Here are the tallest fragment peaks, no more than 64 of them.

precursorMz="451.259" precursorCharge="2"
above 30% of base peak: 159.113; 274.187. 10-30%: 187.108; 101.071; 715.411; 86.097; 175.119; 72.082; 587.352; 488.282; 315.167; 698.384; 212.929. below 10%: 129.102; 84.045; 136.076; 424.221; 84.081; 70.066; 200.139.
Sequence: SVQVVDVR, very high
Chemical formula: C38H68N12O13; Neutral mass: 900.503 Da; Order taken from the database: S1-V2, V5-D6
Peak labels:
* 175.119 = y1
* 274.187 = y2
* 488.282 = y4
* 587.352 = y5
* 715.411 = y6
* 187.108 = b2
* 315.167 = b3
* 698.384 = y6-NH3
* 159.113 = a2
* 72.082 = immonium V
* 84.045 = immonium Q-NH3
* 101.071 = immonium Q

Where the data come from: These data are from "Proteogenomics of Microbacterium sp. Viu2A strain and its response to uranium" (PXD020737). Sampled organism(s): Microbacterium sp. Sample conditions: strain: Viu2A. The proteins had been digested by trypsin. Analysis was carried out on Q Exactive HF.